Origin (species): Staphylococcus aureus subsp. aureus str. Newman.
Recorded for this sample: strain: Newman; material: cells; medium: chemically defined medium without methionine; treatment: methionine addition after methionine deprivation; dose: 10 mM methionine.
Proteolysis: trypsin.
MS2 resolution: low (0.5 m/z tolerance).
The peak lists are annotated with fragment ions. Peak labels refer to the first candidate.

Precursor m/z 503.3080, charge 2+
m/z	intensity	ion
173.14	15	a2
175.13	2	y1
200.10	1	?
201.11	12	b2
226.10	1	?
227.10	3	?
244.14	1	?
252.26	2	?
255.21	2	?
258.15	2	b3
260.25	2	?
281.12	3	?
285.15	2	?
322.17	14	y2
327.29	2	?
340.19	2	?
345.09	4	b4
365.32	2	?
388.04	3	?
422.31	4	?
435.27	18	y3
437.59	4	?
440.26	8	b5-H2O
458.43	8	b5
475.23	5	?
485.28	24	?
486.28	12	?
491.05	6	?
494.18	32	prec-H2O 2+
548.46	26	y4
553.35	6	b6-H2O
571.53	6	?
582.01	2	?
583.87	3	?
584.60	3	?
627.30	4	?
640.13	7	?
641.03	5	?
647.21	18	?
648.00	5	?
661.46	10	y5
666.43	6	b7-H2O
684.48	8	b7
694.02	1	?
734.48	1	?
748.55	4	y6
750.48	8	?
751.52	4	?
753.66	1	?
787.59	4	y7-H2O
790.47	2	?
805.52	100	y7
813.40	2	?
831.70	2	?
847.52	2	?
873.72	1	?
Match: SIGSLLLFR
ID confidence: low, 50%
Close rivals: SLGSLLLFR, low, 50%
Measured neutral mass: 1004.601 Da